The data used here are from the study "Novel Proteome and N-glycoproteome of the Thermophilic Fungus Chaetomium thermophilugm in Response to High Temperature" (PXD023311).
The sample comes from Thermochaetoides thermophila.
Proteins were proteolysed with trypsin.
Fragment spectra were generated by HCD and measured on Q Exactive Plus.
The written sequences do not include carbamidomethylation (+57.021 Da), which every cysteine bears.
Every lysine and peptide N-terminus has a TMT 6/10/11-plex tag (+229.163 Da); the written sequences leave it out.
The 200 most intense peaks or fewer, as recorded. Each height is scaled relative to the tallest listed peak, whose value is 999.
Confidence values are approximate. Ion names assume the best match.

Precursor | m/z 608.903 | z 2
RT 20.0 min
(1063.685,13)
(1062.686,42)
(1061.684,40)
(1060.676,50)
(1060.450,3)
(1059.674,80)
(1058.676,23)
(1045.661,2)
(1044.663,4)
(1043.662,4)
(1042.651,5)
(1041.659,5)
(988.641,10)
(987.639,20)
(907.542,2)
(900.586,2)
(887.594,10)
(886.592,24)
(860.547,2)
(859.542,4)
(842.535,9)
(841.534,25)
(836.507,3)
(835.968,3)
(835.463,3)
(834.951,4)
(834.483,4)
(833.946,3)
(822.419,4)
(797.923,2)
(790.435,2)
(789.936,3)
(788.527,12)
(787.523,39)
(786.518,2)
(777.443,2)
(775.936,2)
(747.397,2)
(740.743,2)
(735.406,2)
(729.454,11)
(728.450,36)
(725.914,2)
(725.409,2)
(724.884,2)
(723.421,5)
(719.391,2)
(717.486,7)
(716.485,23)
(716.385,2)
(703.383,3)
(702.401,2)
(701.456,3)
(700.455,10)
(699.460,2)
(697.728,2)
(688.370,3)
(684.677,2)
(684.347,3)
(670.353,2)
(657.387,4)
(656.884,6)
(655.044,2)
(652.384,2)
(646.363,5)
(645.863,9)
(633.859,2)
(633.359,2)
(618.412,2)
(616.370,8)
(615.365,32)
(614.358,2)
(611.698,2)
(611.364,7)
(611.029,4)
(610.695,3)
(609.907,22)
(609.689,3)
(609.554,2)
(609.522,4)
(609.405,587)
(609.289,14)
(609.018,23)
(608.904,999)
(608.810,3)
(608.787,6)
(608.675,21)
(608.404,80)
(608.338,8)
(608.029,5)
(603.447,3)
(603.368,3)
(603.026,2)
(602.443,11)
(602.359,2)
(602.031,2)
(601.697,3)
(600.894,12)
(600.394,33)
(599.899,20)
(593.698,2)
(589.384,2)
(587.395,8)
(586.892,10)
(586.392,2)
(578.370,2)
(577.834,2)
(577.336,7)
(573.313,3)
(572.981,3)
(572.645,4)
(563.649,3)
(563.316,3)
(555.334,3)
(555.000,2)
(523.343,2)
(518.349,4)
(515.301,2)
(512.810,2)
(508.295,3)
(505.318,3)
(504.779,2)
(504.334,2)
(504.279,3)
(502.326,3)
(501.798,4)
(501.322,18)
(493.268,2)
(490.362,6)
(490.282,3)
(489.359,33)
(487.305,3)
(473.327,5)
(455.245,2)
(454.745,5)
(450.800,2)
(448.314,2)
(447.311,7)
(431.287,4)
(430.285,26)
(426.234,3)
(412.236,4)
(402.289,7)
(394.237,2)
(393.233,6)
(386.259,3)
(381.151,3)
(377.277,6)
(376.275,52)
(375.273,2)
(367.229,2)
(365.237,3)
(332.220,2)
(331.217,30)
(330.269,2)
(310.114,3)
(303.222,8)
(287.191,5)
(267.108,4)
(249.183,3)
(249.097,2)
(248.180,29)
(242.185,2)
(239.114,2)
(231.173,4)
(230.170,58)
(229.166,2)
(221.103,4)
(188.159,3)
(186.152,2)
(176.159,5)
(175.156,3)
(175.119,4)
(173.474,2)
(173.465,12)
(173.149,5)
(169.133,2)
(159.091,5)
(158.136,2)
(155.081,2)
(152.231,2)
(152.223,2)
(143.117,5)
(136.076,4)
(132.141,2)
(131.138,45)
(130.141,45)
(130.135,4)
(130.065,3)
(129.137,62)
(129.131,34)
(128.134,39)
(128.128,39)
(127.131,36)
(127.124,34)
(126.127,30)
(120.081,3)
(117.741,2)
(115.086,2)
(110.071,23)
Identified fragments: 126.127 reporter ion, 127.124 reporter ion, 127.131 reporter ion, 128.128 reporter ion, 128.134 reporter ion, 129.131 reporter ion, 129.137 reporter ion, 130.135 reporter ion, 130.141 reporter ion, 131.138 reporter ion, 132.141 reporter ion iso1, 230.170 intact tag, 231.173 intact tag iso1, 303.222 a1, 331.217 b1, 332.220 b1 iso1, 376.275 y1, 377.277 y1 iso1, 402.289 a2, 430.285 b2, 431.287 b2 iso1, 473.327 a3, 489.359 y2, 490.362 y2 iso1, 501.322 b3, 502.326 b3 iso1, 599.899 p-H2O(2+), 600.394 p-NH3(2+), 600.894 p-NH3(2+) iso1, 602.443 y3, 603.447 y3 iso1, 608.904 p(2+), 609.405 p(2+) iso1, 615.365 b4, 616.370 b4 iso1, 699.460 y4-NH3, 700.455 a5, 701.456 a5 iso1, 716.485 y4, 717.486 y4 iso1, 728.450 b5, 729.454 b5 iso1, 787.523 y5, 788.527 y5 iso1, 841.534 b6, 842.535 b6 iso1, 886.592 y6, 887.594 y6 iso1
First choice: TVANIIK - confident
Mods: only the fixed ones
Elemental formula: C50[13C]8H103N11[15N]2O14
Calculated monoisotopic mass: 1215.7957 Da
Backbone bonds with an ion: 6 of 6
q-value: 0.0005
Taxon: Chaetomium thermophilum
Neutral mass: 1215.791 Da
Stretches of unproven order: none